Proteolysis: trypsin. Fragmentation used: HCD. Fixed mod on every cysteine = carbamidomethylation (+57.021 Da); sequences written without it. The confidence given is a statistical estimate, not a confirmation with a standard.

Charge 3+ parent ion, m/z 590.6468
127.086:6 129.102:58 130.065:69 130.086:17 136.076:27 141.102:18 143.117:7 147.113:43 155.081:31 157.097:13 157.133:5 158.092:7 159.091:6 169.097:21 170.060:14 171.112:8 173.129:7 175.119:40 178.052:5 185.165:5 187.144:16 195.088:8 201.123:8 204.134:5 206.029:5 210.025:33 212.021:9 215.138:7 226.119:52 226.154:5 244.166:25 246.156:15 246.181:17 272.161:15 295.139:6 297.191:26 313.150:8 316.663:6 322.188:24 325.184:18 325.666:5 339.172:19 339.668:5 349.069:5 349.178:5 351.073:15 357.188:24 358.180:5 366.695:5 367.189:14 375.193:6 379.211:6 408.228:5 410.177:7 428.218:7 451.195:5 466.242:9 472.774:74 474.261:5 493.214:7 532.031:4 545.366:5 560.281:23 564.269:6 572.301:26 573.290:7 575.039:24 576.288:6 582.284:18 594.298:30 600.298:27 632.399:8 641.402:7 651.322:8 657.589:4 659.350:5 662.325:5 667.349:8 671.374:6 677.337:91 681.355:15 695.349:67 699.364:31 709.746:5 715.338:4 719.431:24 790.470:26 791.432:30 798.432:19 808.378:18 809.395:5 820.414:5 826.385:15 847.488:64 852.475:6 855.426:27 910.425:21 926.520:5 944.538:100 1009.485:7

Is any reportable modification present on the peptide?
No, there is none to report.

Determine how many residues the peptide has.
The peptide is 18 residues long.

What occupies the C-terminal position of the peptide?
It is lysine (K).

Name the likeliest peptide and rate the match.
{"ALHGSQTMPGASSSLVVK": 0.99}

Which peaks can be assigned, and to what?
{"y1-H2O": 129.102, "y1-NH3": 130.086, "y1": 147.113, "a2": 157.133, "y3 2+": 173.129, "int(PGA)": 226.119, "y2": 246.181, "int(PGAS)": 313.150, "b3": 322.188, "b7-H2O 2+": 339.172, "b7-NH3 2+": 339.668, "b4": 379.211, "int(HGSQ)": 410.177, "b5": 466.242, "y10 2+": 472.774, "y5": 545.366, "b6-H2O": 576.288, "b6": 594.298, "y6": 632.399, "a7": 667.349, "b7-H2O": 677.337, "b7": 695.349, "y7": 719.431, "y8": 790.470, "b8-H2O": 808.378, "b8": 826.385, "y9": 847.488, "y10": 944.538}

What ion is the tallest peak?
mz=944.538; ion=y10; description=the last 10 residues (PGASSSLVVK), charge 1+

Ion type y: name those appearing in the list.
y1, y2, y3, y5, y6, y7, y8, y9 and y10.